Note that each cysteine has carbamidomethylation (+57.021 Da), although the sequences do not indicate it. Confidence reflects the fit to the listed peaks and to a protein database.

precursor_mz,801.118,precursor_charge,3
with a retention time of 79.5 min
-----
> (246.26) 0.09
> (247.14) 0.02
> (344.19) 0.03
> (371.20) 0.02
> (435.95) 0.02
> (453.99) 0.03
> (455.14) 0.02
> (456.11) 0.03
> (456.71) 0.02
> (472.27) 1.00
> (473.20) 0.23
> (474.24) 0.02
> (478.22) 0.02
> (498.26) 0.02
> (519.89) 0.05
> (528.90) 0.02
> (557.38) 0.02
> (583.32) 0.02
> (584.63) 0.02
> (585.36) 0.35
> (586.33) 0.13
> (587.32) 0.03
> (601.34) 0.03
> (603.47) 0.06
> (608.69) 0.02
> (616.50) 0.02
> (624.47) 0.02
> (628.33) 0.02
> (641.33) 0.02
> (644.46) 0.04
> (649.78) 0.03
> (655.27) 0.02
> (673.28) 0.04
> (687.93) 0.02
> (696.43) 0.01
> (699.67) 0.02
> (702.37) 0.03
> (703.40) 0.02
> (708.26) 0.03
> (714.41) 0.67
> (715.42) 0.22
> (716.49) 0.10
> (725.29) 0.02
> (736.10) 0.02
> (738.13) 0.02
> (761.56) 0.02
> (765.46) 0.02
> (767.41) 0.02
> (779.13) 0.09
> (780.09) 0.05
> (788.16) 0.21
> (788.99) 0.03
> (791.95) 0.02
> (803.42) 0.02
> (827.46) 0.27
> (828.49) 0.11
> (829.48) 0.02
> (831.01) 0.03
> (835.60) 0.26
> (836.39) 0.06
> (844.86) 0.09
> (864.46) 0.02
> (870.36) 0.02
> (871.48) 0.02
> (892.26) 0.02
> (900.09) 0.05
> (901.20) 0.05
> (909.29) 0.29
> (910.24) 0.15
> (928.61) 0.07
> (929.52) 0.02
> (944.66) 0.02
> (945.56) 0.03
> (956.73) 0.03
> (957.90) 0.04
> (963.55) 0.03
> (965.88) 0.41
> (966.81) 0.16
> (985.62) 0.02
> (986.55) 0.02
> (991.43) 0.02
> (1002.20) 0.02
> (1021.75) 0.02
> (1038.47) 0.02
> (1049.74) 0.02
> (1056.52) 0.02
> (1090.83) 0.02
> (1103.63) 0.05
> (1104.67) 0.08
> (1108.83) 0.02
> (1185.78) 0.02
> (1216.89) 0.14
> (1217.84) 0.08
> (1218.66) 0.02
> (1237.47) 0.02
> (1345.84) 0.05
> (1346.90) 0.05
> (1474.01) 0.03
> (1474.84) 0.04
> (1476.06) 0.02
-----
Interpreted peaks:
472.27	y4
714.41	y6
965.88	b17++
585.36	y5
909.29	b16++
827.46	y7
835.60	b15-H2O++
473.20	y4 isotope
715.42	y6 isotope
788.16	b14++
1216.89	b11
586.33	y5 isotope
828.49	y7 isotope
844.86	b15++
246.26	y2
779.13	b14-H2O++
1217.84	b11 isotope
928.61	y8
1103.63	b10
1345.84	b12
1474.01	b13
1185.78	y10
929.52	y8 isotope
1056.52	y9
Top hit: GVEVLLLHELLEQTLELPEAR
Confidence in the match: 0.99
Formula: C108H181N27O34
Calculated mass: 2400.3264 Da
Intensity explained: 68%
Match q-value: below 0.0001
Protein's organism: Cutibacterium granulosum
Stretches of unproven order: G1-L10, P18-E19, A20-R21

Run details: The specimen is from Cutibacterium granulosum DSM 20700. Digestion of the proteins employed trypsin. Mass spectrometer: Orbitrap Fusion Lumos. Fragmentation method: CID. Fragment tolerance: 0.5 m/z.